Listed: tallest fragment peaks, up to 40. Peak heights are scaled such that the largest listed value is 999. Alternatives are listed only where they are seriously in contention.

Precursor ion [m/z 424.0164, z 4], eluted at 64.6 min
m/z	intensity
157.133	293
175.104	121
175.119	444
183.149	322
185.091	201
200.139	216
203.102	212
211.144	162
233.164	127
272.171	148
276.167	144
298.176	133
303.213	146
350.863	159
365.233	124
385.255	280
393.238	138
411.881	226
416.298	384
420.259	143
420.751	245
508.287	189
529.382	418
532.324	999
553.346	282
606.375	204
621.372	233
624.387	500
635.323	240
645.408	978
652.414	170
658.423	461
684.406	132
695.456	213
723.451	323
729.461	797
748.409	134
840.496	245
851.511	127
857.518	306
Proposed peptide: LAVRPLSVQAEILKR
Reliability: 98%
Chemical formula: C76H137N23O20
Error: -2.7 ppm
Share of listed intensity explained: 38%
Bonds covered: 7 of 14
Protein match: Tyrosine-protein phosphatase non-receptor type 13 (PTPN13, Q12923)
Protein positions: 920-934
Organism: Homo sapiens
Matched peaks:
729.461: y6
658.423: y5
175.119: y1
529.382: y4
416.298: y3
857.518: y7
157.133: a2
840.496: y7-NH3
420.751: y7-NH3^2
200.139: y3-NH3^2
303.213: y2
420.259: y7-H2O^2
298.176: int PLS
365.233: y6^2

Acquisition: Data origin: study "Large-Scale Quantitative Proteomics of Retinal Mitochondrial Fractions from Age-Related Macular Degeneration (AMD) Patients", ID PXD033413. Sample from Homo sapiens. Sample details: material: retinal pigment epithelium, organelle-enriched fraction; clinical group: early AMD (Minnesota Grading System stage 2). The enzyme used for digestion was trypsin. Acquisition was done on Orbitrap Fusion Lumos.